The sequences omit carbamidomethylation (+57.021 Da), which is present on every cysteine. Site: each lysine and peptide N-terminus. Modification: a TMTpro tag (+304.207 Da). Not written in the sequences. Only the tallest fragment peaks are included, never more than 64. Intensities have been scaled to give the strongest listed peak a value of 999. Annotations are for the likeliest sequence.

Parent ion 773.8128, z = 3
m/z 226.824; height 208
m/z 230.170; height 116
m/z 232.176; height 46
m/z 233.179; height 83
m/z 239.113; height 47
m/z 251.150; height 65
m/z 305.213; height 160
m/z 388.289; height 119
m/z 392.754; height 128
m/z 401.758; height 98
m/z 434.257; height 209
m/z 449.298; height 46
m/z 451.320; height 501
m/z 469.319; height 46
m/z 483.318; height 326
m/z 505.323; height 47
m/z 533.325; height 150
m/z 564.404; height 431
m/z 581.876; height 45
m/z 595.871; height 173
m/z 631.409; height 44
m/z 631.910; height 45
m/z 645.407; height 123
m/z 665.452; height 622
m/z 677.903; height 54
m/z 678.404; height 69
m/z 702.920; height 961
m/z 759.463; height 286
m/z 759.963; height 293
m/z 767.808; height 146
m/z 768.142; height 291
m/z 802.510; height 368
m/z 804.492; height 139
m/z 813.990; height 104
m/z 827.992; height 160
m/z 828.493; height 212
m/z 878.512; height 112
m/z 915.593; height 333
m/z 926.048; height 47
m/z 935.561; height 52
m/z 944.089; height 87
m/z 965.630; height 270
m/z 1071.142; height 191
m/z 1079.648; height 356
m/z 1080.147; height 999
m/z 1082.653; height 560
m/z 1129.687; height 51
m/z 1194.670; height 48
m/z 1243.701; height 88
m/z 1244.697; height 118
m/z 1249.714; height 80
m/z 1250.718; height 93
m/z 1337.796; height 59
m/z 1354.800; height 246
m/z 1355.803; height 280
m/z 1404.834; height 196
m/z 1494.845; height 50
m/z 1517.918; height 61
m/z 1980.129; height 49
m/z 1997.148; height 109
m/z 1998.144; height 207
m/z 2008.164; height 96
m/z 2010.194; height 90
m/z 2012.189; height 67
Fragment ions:
451.320 y1 +K
564.404 y2 +L
665.452 y3 +T
802.510 y4 +H
401.758 y4^2+
915.593 y5 +I
1129.687 y7 +VD
1354.800 y9 +PQ
677.903 y9^2+
434.257 b1 +E
533.325 b2 +V
965.630 b3 +K
483.318 b3^2+
595.871 b5^2+ +PQ
645.407 b6^2+ +V
1404.834 b7 +D
702.920 b7^2+
1517.918 b8 +I
759.463 b8^2+
827.992 b9^2+ +H
878.512 b10^2+ +T
392.754 y4-H2O^2+
449.298 y5-H2O^2+
926.048 b11-H2O^2+
767.808 prec-H2O^3+
768.142 prec-NH3^3+
239.113 HT internal
251.150 IH internal
305.213 whole tag
678.404 y9^2+ isotope
759.963 b8^2+ isotope
828.493 b9^2+ isotope
1355.803 y9 isotope
Putative peptide: EVKPQVDIHTLK
Estimated probability: 99%
Lower-ranked matches: n/a
Modified residues: only the fixed ones | Calculated mass: 2318.4144 Da | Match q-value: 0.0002 | Neutral mass: 2318.417 Da | Residues whose order the peaks leave open: P4-Q5

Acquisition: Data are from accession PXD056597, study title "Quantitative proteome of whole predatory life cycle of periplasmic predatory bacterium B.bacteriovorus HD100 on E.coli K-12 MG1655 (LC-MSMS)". Species sampled: Bdellovibrio bacteriovorus HD100. The sample: strain: HD100 and K-12 MG1655; material: cell pellet; genotype: wild type; medium: Ca/HEPES buffer. The digesting enzyme was trypsin. Spectra from Orbitrap Fusion Lumos.